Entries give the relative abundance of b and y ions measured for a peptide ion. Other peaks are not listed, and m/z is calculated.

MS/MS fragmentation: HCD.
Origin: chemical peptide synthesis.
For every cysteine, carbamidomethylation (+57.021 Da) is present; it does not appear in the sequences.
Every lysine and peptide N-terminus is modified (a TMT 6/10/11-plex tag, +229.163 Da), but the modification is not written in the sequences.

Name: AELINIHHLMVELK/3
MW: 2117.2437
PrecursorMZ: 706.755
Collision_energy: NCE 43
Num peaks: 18
301.207 8 b(1)
376.276 33 y(1)
430.250 35 b(2)
489.360 24 y(2)
510.806 12 b(7)^2
543.334 47 b(3)
579.335 7 b(8)^2
618.402 21 y(3)
635.877 3 b(9)^2
656.418 40 b(4)
701.397 2 b(10)^2
717.471 19 y(4)
770.461 100 b(5)
848.511 26 y(5)
883.545 39 b(6)
961.595 13 y(6)
1020.604 9 b(7)
1098.654 4 y(7)

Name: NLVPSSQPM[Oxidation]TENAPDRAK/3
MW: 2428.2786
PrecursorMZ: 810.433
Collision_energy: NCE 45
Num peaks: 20
302.211 11 y(3)^2
344.213 100 b(1)
376.276 14 y(1)
408.250 3 y(5)^2
443.769 3 y(6)^2
447.313 12 y(2)
457.297 97 b(2)
500.790 6 y(7)^2
556.366 65 b(3)
565.312 10 y(8)^2
603.414 17 y(3)
615.836 3 y(9)^2
740.450 4 b(5)
815.494 8 y(5)
827.482 4 b(6)
886.531 4 y(6)
955.541 4 b(7)
1000.574 7 y(7)
1129.616 5 y(8)
1230.664 4 y(9)

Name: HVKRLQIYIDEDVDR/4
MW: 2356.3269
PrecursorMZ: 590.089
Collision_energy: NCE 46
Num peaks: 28
175.119 100 y(1)
184.118 3 b(1)^2
275.190 1 b(3)^3
290.146 8 y(2)
327.224 5 b(4)^3
364.918 4 b(5)^3
367.229 19 b(1)
389.214 43 y(3)
407.605 8 b(6)^3
412.281 8 b(3)^2
445.299 4 b(7)^3
466.298 6 b(2)
490.332 14 b(4)^2
499.654 6 b(8)^3
504.241 10 y(4)
537.348 2 b(9)^3
546.874 7 b(5)^2
575.691 11 b(10)^3
610.903 12 b(6)^2
618.705 1 b(11)^3
633.284 19 y(5)
657.047 2 b(12)^3
667.445 5 b(7)^2
748.311 11 y(6)
748.977 4 b(8)^2
861.395 5 y(7)
863.032 2 b(10)^2
1137.542 1 y(9)

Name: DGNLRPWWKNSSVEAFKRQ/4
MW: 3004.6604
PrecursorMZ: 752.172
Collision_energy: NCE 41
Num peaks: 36
147.076 42 y(1)
303.178 16 y(2)
345.197 85 b(1)
393.227 68 b(5)^2
402.219 19 b(2)
404.256 6 y(4)^2
439.774 99 y(5)^2
516.262 100 b(3)
553.830 8 y(7)^2
597.346 6 y(8)^2
627.833 9 b(8)^2
629.346 47 b(4)
634.013 12 b(12)^3
640.862 7 y(9)^2
660.435 9 y(3)
697.883 9 y(10)^2
710.049 27 b(14)^3
733.729 11 b(15)^3
741.081 14 y(14)^3
782.751 8 b(16)^3
785.447 22 b(5)
793.115 12 y(15)^3
863.483 15 b(10)^2
876.512 18 y(11)^2
878.541 22 y(5)
882.500 30 b(6)
887.831 40 y(18)^3
901.837 29 b(17)^3
950.515 96 b(12)^2
969.552 13 y(12)^2
1007.584 13 y(6)
1064.571 26 b(14)^2
1111.118 30 y(14)^2
1193.684 10 y(8)
1245.710 9 y(16)^2
1280.716 9 y(9)

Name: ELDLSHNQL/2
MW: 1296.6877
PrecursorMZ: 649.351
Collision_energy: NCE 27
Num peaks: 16
260.160 4 y(2)
359.213 2 b(1)
374.203 12 y(3)
462.753 18 b(6)^2
511.262 10 y(4)
519.775 65 b(7)^2
583.804 100 b(8)^2
587.324 17 b(3)
598.294 5 y(5)
700.408 8 b(4)
711.378 7 y(6)
787.440 16 b(5)
826.405 1 y(7)
924.499 15 b(6)
939.489 1 y(8)
1038.542 5 b(7)

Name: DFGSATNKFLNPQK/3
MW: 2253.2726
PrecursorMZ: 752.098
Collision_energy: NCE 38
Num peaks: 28
301.197 6 y(3)^2
345.197 64 b(1)
376.276 71 y(1)
492.266 13 b(2)
504.334 13 y(2)
549.287 9 b(3)
601.387 100 y(3)
636.319 15 b(4)
640.356 28 b(8)^2
666.924 3 y(7)^2
707.356 13 b(5)
713.890 27 b(9)^2
715.430 30 y(4)
723.945 2 y(8)^2
770.432 13 b(10)^2
774.469 3 y(9)^2
808.404 10 b(6)
809.988 2 y(10)^2
827.454 24 b(11)^2
828.514 14 y(5)
882.014 2 y(12)^2
922.447 9 b(7)
940.009 2 b(13)^2
955.549 6 y(13)^2
975.582 7 y(6)
1279.705 3 b(8)
1426.773 2 b(9)
1653.900 2 b(11)

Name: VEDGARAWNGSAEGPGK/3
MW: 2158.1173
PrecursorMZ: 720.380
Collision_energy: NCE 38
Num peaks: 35
265.679 23 y(3)^2
294.189 6 y(4)^2
329.239 28 b(1)
376.276 22 y(1)
429.238 25 b(6)^2
433.297 19 y(2)
458.281 20 b(2)
464.756 5 b(7)^2
530.350 48 y(3)
557.796 5 b(8)^2
573.308 83 b(3)
587.371 99 y(4)
614.817 9 b(9)^2
630.330 8 b(4)
643.328 6 b(10)^2
686.844 14 b(11)^2
701.367 14 b(5)
716.414 28 y(5)
722.363 14 b(12)^2
729.886 2 y(12)^2
765.405 3 y(13)^2
786.884 42 b(13)^2
793.915 100 y(14)^2
815.395 17 b(14)^2
851.429 15 y(15)^2
857.468 2 b(6)
863.921 2 b(15)^2
874.483 8 y(7)
892.432 6 b(16)^2
915.950 22 y(16)^2
931.505 14 y(8)
1045.548 7 y(9)
1114.584 2 b(8)
1231.627 4 y(10)
1302.664 3 y(11)

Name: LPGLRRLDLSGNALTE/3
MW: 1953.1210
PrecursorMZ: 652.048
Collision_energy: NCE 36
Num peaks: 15
148.060 45 y(1)
249.108 100 y(2)
343.254 24 b(1)
362.192 2 y(3)
383.760 2 b(5)^2
461.811 6 b(6)^2
497.328 2 b(3)
518.353 4 b(7)^2
575.867 67 b(8)^2
632.409 2 b(9)^2
704.435 4 b(11)^2
761.457 49 b(12)^2
796.975 53 b(13)^2
806.444 2 y(15)^2
853.517 16 b(14)^2

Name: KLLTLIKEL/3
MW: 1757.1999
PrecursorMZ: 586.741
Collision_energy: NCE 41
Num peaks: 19
132.102 4 y(1)
294.218 58 b(1)^2
350.760 85 b(2)^2
407.302 73 b(3)^2
457.826 100 b(4)^2
514.368 76 b(5)^2
570.910 27 b(6)^2
587.428 97 b(1)
618.402 49 y(3)
700.512 15 b(2)
731.486 41 y(4)
813.596 13 b(3)
844.570 15 y(5)
914.644 18 b(4)
945.618 28 y(6)
1027.728 17 b(5)
1058.702 10 y(7)
1140.812 8 b(6)
1171.786 8 y(8)

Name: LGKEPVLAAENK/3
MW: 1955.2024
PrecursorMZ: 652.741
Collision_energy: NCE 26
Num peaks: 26
343.254 12 b(1)
376.276 13 y(1)
379.270 7 b(3)^2
400.276 1 b(2)
437.763 3 y(6)^2
443.792 90 b(4)^2
490.319 32 y(2)
492.318 6 b(5)^2
535.824 6 y(8)^2
541.852 93 b(6)^2
598.394 100 b(7)^2
619.361 36 y(3)
633.913 92 b(8)^2
669.431 58 b(9)^2
690.398 49 y(4)
733.953 52 b(10)^2
761.435 51 y(5)
778.974 3 y(10)^2
790.974 11 b(11)^2
807.485 26 y(11)^2
874.520 41 y(6)
886.576 7 b(4)
973.588 3 y(7)
1070.641 32 y(8)
1195.781 3 b(7)
1199.683 2 y(9)

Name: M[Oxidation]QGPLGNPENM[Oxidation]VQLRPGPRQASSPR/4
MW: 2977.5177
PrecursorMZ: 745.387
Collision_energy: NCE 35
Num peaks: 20
175.119 50 y(1)
377.206 33 b(1)
505.264 33 b(2)
516.962 17 y(14)^3
517.273 17 y(5)
526.783 50 y(10)^2
562.286 83 b(3)
603.988 50 y(16)^3
645.331 33 y(6)
679.353 67 y(18)^3
772.422 33 b(5)
774.940 17 y(14)^2
806.420 17 y(22)^3
825.428 50 y(23)^3
829.444 50 b(6)
868.114 33 y(24)^3
898.485 83 y(8)
905.479 17 y(16)^2
943.487 100 b(7)
1018.526 17 y(18)^2